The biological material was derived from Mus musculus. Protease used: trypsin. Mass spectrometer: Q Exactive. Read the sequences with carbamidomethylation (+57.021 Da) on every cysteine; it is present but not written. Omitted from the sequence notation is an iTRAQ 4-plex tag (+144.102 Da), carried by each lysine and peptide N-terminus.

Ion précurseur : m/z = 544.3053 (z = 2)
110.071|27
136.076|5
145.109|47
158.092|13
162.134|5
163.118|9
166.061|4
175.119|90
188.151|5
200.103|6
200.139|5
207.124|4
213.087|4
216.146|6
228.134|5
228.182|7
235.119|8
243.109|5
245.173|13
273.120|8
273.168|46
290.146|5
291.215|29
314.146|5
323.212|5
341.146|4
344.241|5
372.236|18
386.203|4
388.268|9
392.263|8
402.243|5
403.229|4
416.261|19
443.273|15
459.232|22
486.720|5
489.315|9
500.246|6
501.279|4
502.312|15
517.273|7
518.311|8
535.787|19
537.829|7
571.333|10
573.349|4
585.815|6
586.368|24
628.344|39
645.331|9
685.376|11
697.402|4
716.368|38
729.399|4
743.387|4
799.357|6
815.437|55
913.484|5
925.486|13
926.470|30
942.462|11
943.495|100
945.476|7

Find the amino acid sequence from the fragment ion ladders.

The precursor has m/z 544.3053 and charge 2+, which gives a neutral mass of 1086.596 Da.

y ladder (C-terminus first), start = water + proton (19.018):
y1 175.119: +156.101 = R
y2 290.146: +115.027 = D
y3 403.229: +113.083 = L/I
y4 517.273: +114.044 = N
y5 645.331: +128.058 = Q
y6 716.368: +71.037 = A
y7 815.437: +99.069 = V
Between the last y ion and the whole peptide (MH+): 272.17 = Q with the terminal +144.10

Take a proton (1.007) as the start and read the b series from the N-terminus:
b1 273.168: +272.161 = Q with the terminal +144.10
b2 372.236: +99.068 = V
b3 443.273: +71.037 = A
b4 571.333: +128.060 = Q
b5 685.376: +114.043 = N
b7 913.484: +228.108 = perhaps D + L/I, or E + V, or M + P (order unknown)
Last b -> MH+ - H2O (whole peptide): 156.11 = R

The match is QVAQNLDR (calculated mass 1086.590 Da). Note that the steps do not separate L from I.

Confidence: 90%
Labelled peaks:
mz,ion
175.119,y1
290.146,y2
403.229,y3
517.273,y4
645.331,y5
716.368,y6
815.437,y7
273.168,b1
372.236,b2
443.273,b3
571.333,b4
685.376,b5
913.484,b7
158.092,y1-NH3
273.120,y2-NH3
386.203,y3-NH3
500.246,y4-NH3
245.173,a1
344.241,a2
535.787,prec-NH3²⁺
200.103,internal AQ
200.139,internal NL-CO
228.134,internal NL
243.109,internal QN
314.146,internal AQN
145.109,intact tag